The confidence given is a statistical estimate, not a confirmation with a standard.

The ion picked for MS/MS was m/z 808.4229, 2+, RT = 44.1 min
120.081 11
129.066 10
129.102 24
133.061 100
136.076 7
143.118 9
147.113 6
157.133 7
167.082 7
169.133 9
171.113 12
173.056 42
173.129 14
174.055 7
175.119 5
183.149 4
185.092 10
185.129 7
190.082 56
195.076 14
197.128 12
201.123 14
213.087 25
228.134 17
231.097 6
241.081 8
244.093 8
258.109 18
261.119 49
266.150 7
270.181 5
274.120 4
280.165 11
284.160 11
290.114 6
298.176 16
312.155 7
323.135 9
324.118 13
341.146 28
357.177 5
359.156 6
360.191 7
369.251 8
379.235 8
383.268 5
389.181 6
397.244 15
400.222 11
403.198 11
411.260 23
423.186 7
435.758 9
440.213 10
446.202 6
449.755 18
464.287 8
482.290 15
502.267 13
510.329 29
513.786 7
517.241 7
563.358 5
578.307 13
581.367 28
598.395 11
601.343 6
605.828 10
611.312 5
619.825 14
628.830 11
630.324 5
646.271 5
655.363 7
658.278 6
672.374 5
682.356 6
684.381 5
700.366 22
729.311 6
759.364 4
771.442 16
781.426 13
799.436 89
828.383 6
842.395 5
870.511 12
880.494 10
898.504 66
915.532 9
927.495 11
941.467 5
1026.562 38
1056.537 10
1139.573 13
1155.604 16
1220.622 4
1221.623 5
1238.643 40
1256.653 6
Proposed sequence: VPSILAW[+31.9898]VQETVAGN 0.90
Mods: dioxidation on W7 | Elemental formula: C72H114N18O24 | Calculated mass: 1614.8253 Da | Precursor error: +3.7 ppm | Observed mass: 1614.831 Da | Residues the ladder does not order: V1-P2
Annotated peaks: 129.066 = internal AG | 133.061 = y1 | 143.118 = internal VA-CO | 157.133 = internal LA-CO | 167.082 = internal PS-H2O | 169.133 = a2 | 171.113 = internal VA | 173.056 = y2-NH3 | 173.129 = internal SI-CO | 185.092 = internal PS | 185.129 = internal LA | 190.082 = y2 | 197.128 = b2 | 201.123 = internal SI | 213.087 = internal ET-H2O | 228.134 = internal VQ | 231.097 = internal ET | 244.093 = y3-NH3 | 258.109 = internal QE | 261.119 = y3 | 266.150 = b3-H2O | 280.165 = internal PSI-H2O | 284.160 = b3 | 290.114 = internal AW[+31.9898] | 298.176 = internal PSI | 341.146 = internal QET-H2O | 357.177 = internal VQE | 359.156 = internal QET | 360.191 = y4 | 369.251 = a4 | 379.235 = b4-H2O | 389.181 = internal AW[+31.9898]V | 397.244 = b4 | 403.198 = internal LAW[+31.9898] | 411.260 = internal PSIL | 446.202 = internal W[+31.9898]VQ | 502.267 = internal LAW[+31.9898]V | 510.329 = b5 | 517.241 = internal AW[+31.9898]VQ | 563.358 = b6-H2O | 581.367 = b6 | 700.366 = internal PSILAW[+31.9898] | 771.442 = a7 | 781.426 = b7-H2O | 799.436 = b7 | 870.511 = a8 | 880.494 = b8-H2O | 898.504 = b8 | 1026.562 = b9 | 1155.604 = b10 | 1238.643 = b11-H2O | 1256.653 = b11

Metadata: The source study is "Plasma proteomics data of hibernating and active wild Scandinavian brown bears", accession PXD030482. The sample originates from Ursus arctos arctos. Plasma proteomics of wild subadult Scandinavian brown bears sampled during hibernation (winter) and in the active state (summer). Paired winter and summer samples from the same bears allow identification of proteins linked to hibernation physiology. Sample details: material: blood plasma (EDTA); extract: 50K MWCO filter permeate. Proteolysis was carried out with trypsin. Instrument = Q Exactive HF; fragmentation = HCD.